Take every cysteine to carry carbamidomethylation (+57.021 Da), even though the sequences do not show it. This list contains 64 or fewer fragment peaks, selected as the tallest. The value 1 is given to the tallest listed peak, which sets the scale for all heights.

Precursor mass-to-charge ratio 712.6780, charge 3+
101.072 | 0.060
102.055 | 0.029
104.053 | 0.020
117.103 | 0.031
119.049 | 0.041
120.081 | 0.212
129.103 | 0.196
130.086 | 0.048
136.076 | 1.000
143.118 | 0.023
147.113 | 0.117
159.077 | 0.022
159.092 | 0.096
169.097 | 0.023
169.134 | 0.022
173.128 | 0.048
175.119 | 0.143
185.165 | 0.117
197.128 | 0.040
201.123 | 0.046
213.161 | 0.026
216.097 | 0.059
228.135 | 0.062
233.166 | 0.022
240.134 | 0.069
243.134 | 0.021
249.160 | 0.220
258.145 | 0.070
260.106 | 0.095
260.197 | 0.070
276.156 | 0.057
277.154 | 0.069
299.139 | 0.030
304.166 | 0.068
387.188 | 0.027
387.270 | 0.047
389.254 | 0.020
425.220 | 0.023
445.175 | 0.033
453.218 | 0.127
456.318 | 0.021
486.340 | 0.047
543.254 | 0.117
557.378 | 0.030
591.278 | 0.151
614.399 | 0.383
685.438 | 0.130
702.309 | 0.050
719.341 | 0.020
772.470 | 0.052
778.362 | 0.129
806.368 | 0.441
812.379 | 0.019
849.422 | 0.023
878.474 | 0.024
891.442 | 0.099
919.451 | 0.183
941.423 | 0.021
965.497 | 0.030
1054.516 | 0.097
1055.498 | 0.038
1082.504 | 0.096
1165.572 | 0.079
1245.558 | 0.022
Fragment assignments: y1 = 147.113; y2 = 276.156; y4 = 591.278; y5 = 719.341; y6 = 806.368; y7 = 919.451; y8 = 1082.504; b2 = 277.154; b6 = 778.362; b7 = 891.442; b8 = 1054.516; y1-H2O = 129.103; y1-NH3 = 130.086; y2-H2O = 258.145; y3-H2O = 387.188; y5-NH3 = 702.309; a2 = 249.160; internal LS-CO = 173.128; internal LS = 201.123; internal SQ = 216.097; internal EI = 243.134; internal WEE = 445.175; Imm-Q = 101.072; Imm-E = 102.055; Imm-Y = 136.076; Imm-W = 159.092
Call: YLDEKEIYYLSQWEEK
Chance of being right: 0.99
Modified residues: none
Formula: C100H142N20O32
Share of listed intensity explained: 59%
Precursor neutral mass: 2135.012 Da

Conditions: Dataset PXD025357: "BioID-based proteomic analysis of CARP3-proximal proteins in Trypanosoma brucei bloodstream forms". The biological material was derived from Trypanosoma brucei. Recorded for this sample: material: cells; time: bloodstream form. Proteins were proteolysed with trypsin. Source instrument: Q Exactive. Fragment peaks have been charge-reduced to 1+ wherever their charge could be determined.